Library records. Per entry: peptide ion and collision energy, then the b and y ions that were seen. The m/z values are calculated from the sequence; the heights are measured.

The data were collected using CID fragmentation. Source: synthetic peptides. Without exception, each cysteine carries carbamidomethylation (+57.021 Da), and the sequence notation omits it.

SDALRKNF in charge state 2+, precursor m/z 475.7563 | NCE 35
166.086	2 = y1
203.066	7 = b2
274.103	7 = b3
280.129	5 = y2
336.195	3 = b6 2+
339.208	2 = y5 2+
374.727	100 = y6 2+
387.187	4 = b4
393.217	25 = b7 2+
408.224	3 = y3
432.240	8 = y7 2+
543.289	6 = b5
564.325	8 = y4
671.383	20 = b6
677.409	7 = y5
748.446	8 = y6
785.426	2 = b7

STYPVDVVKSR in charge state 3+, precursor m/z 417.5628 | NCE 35
189.087	8 = b2
294.695	4 = y5 2+
352.150	1 = b3
401.743	5 = y7 2+
450.269	34 = y8 2+
531.801	100 = y9 2+
582.325	2 = y10 2+
588.383	4 = y5

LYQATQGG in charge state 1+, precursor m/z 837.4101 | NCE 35
362.167	8 = y4
405.213	14 = b3
433.204	8 = y5
476.250	18 = b4
561.263	19 = y6
577.298	40 = b5
705.357	100 = b6
724.326	2 = y7
762.378	39 = b7

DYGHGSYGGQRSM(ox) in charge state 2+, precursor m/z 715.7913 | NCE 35
253.085	3 = y2
326.148	2 = y6 2+
407.679	2 = y7 2+
409.186	8 = y3
419.162	3 = b8 2+
473.178	25 = b4
479.706	3 = y9 2+
511.702	2 = b10 2+
530.199	17 = b5
537.245	5 = y4
548.235	42 = y10 2+
576.746	54 = y11 2+
589.752	14 = b11 2+
594.266	14 = y5
617.231	22 = b6
633.268	27 = b12 2+
651.288	46 = y6
658.278	100 = y12 2+
780.295	14 = b7
814.351	32 = y7
837.316	10 = b8
894.338	22 = b9
901.383	34 = y8
958.405	81 = y9
1022.396	5 = b10
1095.464	3 = y10
1152.485	10 = y11
1178.497	3 = b11
1265.529	7 = b12

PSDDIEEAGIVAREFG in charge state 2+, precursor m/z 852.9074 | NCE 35
300.119	9 = b3
352.150	2 = y3
415.146	44 = b4
508.251	27 = y4
528.230	19 = b5
579.289	60 = y5
645.838	1 = y12 2+
657.273	22 = b6
677.336	17 = b13 2+
678.357	100 = y6
703.352	2 = y13 2+
741.857	39 = b14 2+
760.865	7 = y14 2+
786.315	25 = b7
791.441	25 = y7
804.381	5 = y15 2+
815.391	67 = b15 2+
848.462	9 = y8
857.352	5 = b8
914.374	14 = b9
919.500	53 = y9
1027.458	30 = b10
1048.542	38 = y10
1126.526	22 = b11
1177.585	55 = y11
1197.563	13 = b12
1290.669	18 = y12
1353.664	7 = b13
1405.696	12 = y13
1482.707	2 = b14
1520.723	6 = y14
1607.755	3 = y15

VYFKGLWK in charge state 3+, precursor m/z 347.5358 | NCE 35
223.642	1 = y3 2+
263.139	12 = b2
269.655	5 = b4 2+
316.200	1 = y5 2+
333.192	5 = y2
389.734	100 = y6 2+
410.207	5 = b3
471.266	79 = y7 2+
503.298	4 = y4

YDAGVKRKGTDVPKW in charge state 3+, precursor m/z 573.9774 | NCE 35
205.097	9 = y1
279.098	9 = b2
333.192	5 = y2
350.135	2 = b3
430.245	12 = y3
459.761	9 = b8 2+
506.225	12 = b5
529.313	15 = y4
538.796	2 = b10 2+
543.806	3 = y9 2+
596.309	23 = b11 2+
607.854	14 = y10 2+
634.320	5 = b6
645.844	34 = b12 2+
657.388	3 = y11 2+
685.899	14 = y12 2+
694.370	14 = b13 2+
721.417	35 = y13 2+
758.418	100 = b14 2+
778.931	14 = y14 2+
802.409	3 = y7
1191.612	8 = b11
1290.680	14 = b12

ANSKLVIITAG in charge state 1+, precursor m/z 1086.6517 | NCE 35
514.298	3 = b5
613.367	9 = b6
686.445	1 = y7
726.451	21 = b7
839.535	55 = b8
901.572	1 = y9
940.583	25 = b9
1011.620	100 = b10